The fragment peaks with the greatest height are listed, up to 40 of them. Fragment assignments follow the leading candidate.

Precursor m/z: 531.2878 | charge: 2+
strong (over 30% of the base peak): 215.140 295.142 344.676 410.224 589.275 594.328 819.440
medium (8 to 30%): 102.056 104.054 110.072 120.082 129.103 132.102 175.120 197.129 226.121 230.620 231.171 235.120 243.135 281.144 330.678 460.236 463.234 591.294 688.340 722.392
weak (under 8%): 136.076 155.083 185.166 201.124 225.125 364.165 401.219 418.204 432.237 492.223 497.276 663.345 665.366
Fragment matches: 132.102 is y1; 231.171 is y2; 497.276 is y4; 594.328 is y5; 665.366 is y6; 722.392 is y7; 819.440 is y8; 410.224 is y8(2+); 243.135 is b2; 401.219 is y8-H2O(2+); 225.125 is b2-H2O; 102.056 is a1; 215.140 is a2; 155.083 is internal PG; 226.121 is internal PGA; 235.120 is internal PH; 364.165 is internal PHE; 460.236 is internal PGAPH; 463.234 is internal PHEV; 589.275 is internal PGAPHE; 110.072 is imm. H
Top candidate: ELPGAPHEVL
Chance of being right: 0.99
Molecular formula: C48H76N12O15
Theoretical neutral mass: 1060.5553 Da
Bond coverage: 7 of 9
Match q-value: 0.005
Protein: Signal recognition particle receptor FtsY (ftsY, A0A6N7INY9)
Precursor neutral mass: 1060.561 Da

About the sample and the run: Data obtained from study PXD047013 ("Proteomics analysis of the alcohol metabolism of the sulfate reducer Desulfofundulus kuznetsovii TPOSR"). Organism(s): Desulfofundulus sp. TPOSR. Cell pellets sonicated in Tris-HCl, reduced (DTT), denatured (urea), alkylated (acrylamide), protein aggregation capture on magnetic beads, trypsin digestion, C8 cleanup; nanoLC C18 50 min gradient, Orbitrap Exploris 480 MS/MS, label-free quantification. Enzyme: trypsin. MS instrument: Orbitrap Exploris 480 | fragmentation: HCD.